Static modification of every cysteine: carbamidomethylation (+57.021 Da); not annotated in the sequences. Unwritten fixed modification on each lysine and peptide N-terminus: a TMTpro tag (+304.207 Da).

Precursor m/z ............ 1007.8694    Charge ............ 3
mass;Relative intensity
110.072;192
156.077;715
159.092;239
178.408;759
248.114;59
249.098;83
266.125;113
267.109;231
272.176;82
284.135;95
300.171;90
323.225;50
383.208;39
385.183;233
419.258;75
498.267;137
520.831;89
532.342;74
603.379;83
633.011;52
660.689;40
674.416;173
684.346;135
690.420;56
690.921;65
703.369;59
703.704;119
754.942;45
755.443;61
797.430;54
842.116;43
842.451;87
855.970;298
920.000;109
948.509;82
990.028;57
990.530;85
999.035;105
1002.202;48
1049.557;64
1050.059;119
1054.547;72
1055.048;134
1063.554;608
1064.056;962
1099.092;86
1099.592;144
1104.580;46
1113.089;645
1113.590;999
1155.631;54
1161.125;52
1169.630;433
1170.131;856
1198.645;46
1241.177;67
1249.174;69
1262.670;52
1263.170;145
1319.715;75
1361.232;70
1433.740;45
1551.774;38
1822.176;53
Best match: NLAAPIRPIEESDQGTEVIWLTQH
P(correct): 0.99
Other candidates: none
Chemical formula: C128[13C]7H214N34[15N]2O42 | Monoisotopic mass: 3020.5892 Da | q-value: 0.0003 | Protein: Dynactin subunit 4 (DCTN4, Q9UJW0) | Protein positions: 427-450 | Organism: Homo sapiens | Neutral mass: 3020.586 Da | Termini: one end was not made by the enzyme | Residues the ladder does not order: P5-R7, P8-E10, S12-D13
Matched peaks: 110.072 imm. H, 156.077 y1+, 159.092 imm. W, 266.125 y2-H2O+, 267.109 y2-NH3+, 272.176 internal-IW-CO, 284.135 y2+, 300.171 internal-IW, 385.183 y3+, 419.258 b1+, 498.267 y4+, 520.831 b7++, 532.342 b2+, 603.379 b3+, 674.416 b4+, 684.346 y5+, 690.420 b10++, 690.921 b10++ isotope, 754.942 b11++, 755.443 b11++ isotope, 797.430 y6+, 855.970 b13++, 920.000 b14++, 948.509 b15++, 990.028 b16-H2O++, 990.530 b16-NH3++, 999.035 b16++, 1002.202 parent-NH3+++, 1054.547 b17-H2O++, 1055.048 b17-NH3++, 1063.554 b17++, 1064.056 b17++ isotope, 1104.580 b18-NH3++, 1113.089 b18++, 1113.590 b18++ isotope, 1161.125 b19-NH3++, 1169.630 b19++, 1170.131 b19++ isotope, 1262.670 b20++, 1263.170 b20++ isotope, 1361.232 b22-NH3++

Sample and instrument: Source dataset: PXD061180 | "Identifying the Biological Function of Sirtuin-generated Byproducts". The sample derives from Homo sapiens. Sample details: strain: HCT116; material: cell lysate; extract: soluble fraction after 48-58 °C heat gradient; multiplexed treatments: water control, O-acetyl-ADP-ribose, ADP-ribose, nicotinamide, NAD, AMP (1 mM each). The digestion used trypsin. Instrument used: Orbitrap Fusion Lumos. Fragmentation used: HCD.